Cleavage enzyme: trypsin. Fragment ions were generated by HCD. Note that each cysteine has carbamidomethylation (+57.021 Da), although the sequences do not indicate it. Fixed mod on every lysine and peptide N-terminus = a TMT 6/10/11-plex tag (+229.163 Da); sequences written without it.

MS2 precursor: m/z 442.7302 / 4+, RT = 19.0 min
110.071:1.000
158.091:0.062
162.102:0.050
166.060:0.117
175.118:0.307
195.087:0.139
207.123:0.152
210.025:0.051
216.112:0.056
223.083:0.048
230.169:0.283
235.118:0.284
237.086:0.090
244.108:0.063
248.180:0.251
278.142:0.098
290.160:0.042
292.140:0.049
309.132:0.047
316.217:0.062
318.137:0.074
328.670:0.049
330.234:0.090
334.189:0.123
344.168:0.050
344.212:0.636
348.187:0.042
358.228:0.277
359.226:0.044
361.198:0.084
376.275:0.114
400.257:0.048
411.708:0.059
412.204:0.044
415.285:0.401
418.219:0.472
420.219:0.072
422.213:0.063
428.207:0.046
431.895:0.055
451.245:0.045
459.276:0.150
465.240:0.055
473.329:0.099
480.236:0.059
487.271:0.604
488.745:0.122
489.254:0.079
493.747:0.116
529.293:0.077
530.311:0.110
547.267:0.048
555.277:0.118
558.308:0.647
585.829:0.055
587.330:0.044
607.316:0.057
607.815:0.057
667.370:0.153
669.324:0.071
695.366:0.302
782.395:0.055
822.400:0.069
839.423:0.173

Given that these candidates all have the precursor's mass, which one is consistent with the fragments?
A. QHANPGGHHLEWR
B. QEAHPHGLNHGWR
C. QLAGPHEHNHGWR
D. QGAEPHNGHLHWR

The answer is QEAHPHGLNHGWR, option B. b and y ions matched in the spectrum: 3 for A, 16 for B, 8 for C and 4 for D.

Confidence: secure
Matched peaks: 175.12 -> y1, 361.20 -> y2, 418.22 -> y3, 555.28 -> y4, 278.14 -> y4(2+), 669.32 -> y5, 839.42 -> y7, 420.22 -> y7(2+), 488.75 -> y8(2+), 358.23 -> b1, 487.27 -> b2, 558.31 -> b3, 695.37 -> b4, 348.19 -> b4(2+), 465.24 -> b6(2+), 607.32 -> b9(2+), 158.09 -> y1-NH3, 344.17 -> y2-NH3, 822.40 -> y7-NH3, 480.24 -> y8-NH3(2+), 330.23 -> a1, 459.28 -> a2, 530.31 -> a3, 667.37 -> a4, 195.09 -> int. HG, 207.12 -> int. HP-CO, 216.11 -> int. GW-CO, 235.12 -> int. HP, 244.11 -> int. GW, 292.14 -> int. PHG, 309.13 -> int. NHG, 422.21 -> int. HGLN, 110.07 -> H immonium, 230.17 -> intact tag, 607.82 -> b9(2+) isotope